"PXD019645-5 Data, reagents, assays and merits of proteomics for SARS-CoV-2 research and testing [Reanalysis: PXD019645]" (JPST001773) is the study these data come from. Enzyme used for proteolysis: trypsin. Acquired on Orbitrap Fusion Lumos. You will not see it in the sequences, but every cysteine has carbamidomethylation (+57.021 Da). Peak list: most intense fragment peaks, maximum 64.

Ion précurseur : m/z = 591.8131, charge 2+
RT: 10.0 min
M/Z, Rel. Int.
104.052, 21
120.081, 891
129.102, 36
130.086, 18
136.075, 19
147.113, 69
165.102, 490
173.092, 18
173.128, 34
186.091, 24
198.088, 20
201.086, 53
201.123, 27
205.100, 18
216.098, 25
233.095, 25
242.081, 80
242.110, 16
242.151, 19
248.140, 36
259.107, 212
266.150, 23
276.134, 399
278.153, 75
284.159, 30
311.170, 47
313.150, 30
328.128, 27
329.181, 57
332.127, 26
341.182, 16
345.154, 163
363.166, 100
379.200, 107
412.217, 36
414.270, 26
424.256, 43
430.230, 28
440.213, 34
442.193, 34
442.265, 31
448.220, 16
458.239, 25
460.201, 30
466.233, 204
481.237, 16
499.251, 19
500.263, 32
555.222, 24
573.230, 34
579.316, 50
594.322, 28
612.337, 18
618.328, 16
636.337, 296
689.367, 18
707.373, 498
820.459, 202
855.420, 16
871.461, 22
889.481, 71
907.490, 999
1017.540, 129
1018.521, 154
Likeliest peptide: FQSIAGLSTMK (0.99)
Mods: none; Chemical formula: C52H87N13O16S; Calculated monoisotopic mass: 1181.6114 Da; Observed mass: 1181.612 Da
Explained peaks: 104.05 imm M | 120.08 imm F | 129.10 y1-H2O | 130.09 y1-NH3 | 147.11 y1 | 173.13 internal-SI-CO | 198.09 internal-QS-H2O | 201.12 internal-SI | 205.10 internal-TM-CO | 216.10 internal-QS | 233.10 internal-TM | 242.15 internal-IAG | 248.14 a2 | 259.11 b2-NH3 | 276.13 b2 | 278.15 y2 | 311.17 internal-QSI-H2O | 329.18 internal-QSI | 345.15 b3-H2O | 363.17 b3 | 379.20 y3 | 448.22 y4-H2O | 458.24 b4-H2O | 466.23 y4 | 579.32 y5 | 618.33 y6-H2O | 636.34 y6 | 689.37 y7-H2O | 707.37 y7 | 820.46 y8 | 889.48 y9-H2O | 907.49 y9 | 1017.54 y10-H2O